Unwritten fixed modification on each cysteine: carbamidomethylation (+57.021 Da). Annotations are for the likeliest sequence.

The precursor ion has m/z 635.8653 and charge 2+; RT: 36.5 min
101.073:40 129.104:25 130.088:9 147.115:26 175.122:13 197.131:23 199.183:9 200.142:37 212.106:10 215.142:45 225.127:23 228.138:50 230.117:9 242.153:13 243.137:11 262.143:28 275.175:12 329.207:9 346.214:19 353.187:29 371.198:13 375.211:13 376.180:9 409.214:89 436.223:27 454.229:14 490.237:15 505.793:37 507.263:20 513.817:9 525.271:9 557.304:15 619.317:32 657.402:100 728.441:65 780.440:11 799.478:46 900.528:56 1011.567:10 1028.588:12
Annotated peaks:
ion	m/z
y1 +K	147.115
y2 +Q	275.175
y3 +A	346.214
y6 +PTL	657.402
y6++	329.207
y7 +A	728.441
y8 +A	799.478
y9 +T	900.528
y10 +Q	1028.588
b2 +EL	243.137
b3 +Q	371.198
y1-H2O	129.104
y1-NH3	130.088
y10-NH3	1011.567
y10-H2O++	505.793
b2-H2O	225.127
b3-H2O	353.187
b5-H2O	525.271
a2	215.142
internal QT-H2O	212.106
internal QT	230.117
internal LQ	242.153
Imm-Q	101.073
Call: ELQTAAPTLAQK
Reliability: 99%
PTMs: none
Calculated monoisotopic mass: 1269.6929 Da
Backbone bonds with an ion: 8 of 11
From protein: Pyruvate dehydrogenase E1 component subunit alpha (pdhA, A0A1D2LH44)
Location: 214-225
Measured neutral mass: 1269.716 Da

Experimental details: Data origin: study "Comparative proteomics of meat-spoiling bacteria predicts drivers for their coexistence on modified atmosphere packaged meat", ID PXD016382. Conditions of this sample: material: bacterial cells; medium: meat simulation medium; time: exponential growth phase. Protease for the digest: trypsin. Mass spectrometer Q Exactive HF-X, fragmentation HCD.